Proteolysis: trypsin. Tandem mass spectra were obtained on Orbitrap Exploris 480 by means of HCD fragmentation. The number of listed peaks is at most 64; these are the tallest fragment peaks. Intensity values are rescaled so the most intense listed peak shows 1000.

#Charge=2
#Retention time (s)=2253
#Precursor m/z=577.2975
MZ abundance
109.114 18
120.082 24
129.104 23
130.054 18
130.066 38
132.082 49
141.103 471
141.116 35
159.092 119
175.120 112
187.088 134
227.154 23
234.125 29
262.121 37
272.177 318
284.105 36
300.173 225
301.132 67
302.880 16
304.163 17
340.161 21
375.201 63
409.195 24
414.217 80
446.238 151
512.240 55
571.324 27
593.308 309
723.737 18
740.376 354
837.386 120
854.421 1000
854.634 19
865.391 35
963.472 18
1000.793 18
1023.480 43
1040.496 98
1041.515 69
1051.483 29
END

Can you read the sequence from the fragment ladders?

A neutral mass of 1152.580 Da follows from the precursor at m/z 577.2975 with charge 2+.

y ladder, read from the C-terminal end, beginning with water plus a proton (19.018):
y1 175.120: +156.102 = R
y2 304.163: +129.043 = E
y3 375.201: +71.038 = A
y4 446.238: +71.037 = A
y5 593.308: +147.070 = F
y6 740.376: +147.068 = F
y7 854.421: +114.045 = N
y8 1040.496: +186.075 = W
From the last y ion up to MH+: 113.09 = L/I

b ladder, read from the N-terminal end, beginning with a proton (1.007):
b2 300.173: +299.166 = a gap consistent with L/I + W
b3 414.217: +114.044 = N

It matches LWNFFAAER, which is 1152.572 Da by calculation. Note that the steps do not separate L from I.

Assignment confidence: 0.99
Assigned peaks: 120.082 -> immonium F; 159.092 -> immonium W; 175.120 -> y1; 234.125 -> internal-NF-CO; 262.121 -> internal-NF; 272.177 -> a2; 300.173 -> b2; 301.132 -> internal-WN; 304.163 -> y2; 375.201 -> y3; 414.217 -> b3; 446.238 -> y4; 512.240 -> y8-NH3++; 593.308 -> y5; 740.376 -> y6; 837.386 -> y7-NH3; 854.421 -> y7; 1023.480 -> y8-NH3; 1040.496 -> y8